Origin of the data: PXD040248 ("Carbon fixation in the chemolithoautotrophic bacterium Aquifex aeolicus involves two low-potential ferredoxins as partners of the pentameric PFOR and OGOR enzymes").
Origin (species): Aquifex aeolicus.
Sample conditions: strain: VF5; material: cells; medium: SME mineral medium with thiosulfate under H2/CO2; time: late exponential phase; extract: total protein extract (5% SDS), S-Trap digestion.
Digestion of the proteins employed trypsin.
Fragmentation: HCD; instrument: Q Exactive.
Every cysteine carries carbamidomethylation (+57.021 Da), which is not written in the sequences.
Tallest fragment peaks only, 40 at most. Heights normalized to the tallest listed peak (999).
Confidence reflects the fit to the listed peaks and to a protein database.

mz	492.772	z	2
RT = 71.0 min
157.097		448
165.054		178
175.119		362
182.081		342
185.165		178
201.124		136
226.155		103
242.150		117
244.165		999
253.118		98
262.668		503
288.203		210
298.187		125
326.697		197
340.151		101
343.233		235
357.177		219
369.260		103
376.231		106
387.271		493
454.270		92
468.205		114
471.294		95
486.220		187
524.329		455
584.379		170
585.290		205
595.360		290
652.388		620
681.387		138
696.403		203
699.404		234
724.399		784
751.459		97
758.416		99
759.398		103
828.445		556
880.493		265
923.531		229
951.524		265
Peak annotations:
y2 +PK	244.165
y3 +V	343.233
y4 +Q	471.294
y5 +L	584.379
y6 +D	699.404
y7 +E	828.445
b2 +GV	157.097
y2-H2O	226.155
y4-NH3	454.270
y6-H2O	681.387
internal DLQ	357.177
internal EDLQ	486.220
Candidates, best first:
1) GVEDLQVPK | confident
Molecular formula: C43H73N11O15; Cleavages seen: 6 of 8; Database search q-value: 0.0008; Source protein: DNA-directed RNA polymerase subunit beta' (rpoC, O67763); Location: 756-764; Residues whose order the peaks leave open: G1-V2, P8-K9